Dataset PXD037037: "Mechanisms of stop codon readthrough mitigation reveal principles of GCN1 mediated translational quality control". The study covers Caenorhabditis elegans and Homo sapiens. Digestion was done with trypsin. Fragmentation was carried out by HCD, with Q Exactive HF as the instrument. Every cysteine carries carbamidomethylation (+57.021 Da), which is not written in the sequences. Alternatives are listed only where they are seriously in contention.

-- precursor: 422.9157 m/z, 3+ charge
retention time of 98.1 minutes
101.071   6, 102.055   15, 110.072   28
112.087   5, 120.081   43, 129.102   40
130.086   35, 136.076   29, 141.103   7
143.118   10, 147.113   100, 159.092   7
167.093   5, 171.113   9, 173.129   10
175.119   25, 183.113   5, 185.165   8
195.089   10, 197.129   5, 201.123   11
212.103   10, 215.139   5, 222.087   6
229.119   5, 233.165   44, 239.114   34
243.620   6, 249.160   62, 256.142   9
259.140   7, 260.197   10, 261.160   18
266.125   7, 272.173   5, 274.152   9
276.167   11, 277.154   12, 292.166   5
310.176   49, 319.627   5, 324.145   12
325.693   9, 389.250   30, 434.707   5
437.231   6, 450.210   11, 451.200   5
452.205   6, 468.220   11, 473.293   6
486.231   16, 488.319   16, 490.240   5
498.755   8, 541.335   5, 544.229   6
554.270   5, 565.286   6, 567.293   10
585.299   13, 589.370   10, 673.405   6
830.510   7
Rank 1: LWHQLTVLTR
Posterior probability: 99%
PTMs: none
Calculated mass: 1265.7244 Da
Error: +0.7 ppm
Matched intensity: 18%
Bond coverage: 7 of 9
Source protein: 26S proteasome non-ATPase regulatory subunit 13 (rpn-9, Q22253)
Residues: 33-42
Species: Caenorhabditis elegans
Explained peaks: 101.071 (Q immonium), 110.072 (H immonium), 112.087 (R-NH3 immonium), 159.092 (W immonium), 175.119 (y1), 259.140 (y2-NH3), 272.173 (a2), 276.167 (y2), 389.250 (y3), 437.231 (b3), 488.319 (y4), 565.286 (b4), 589.370 (y5), 830.510 (y7)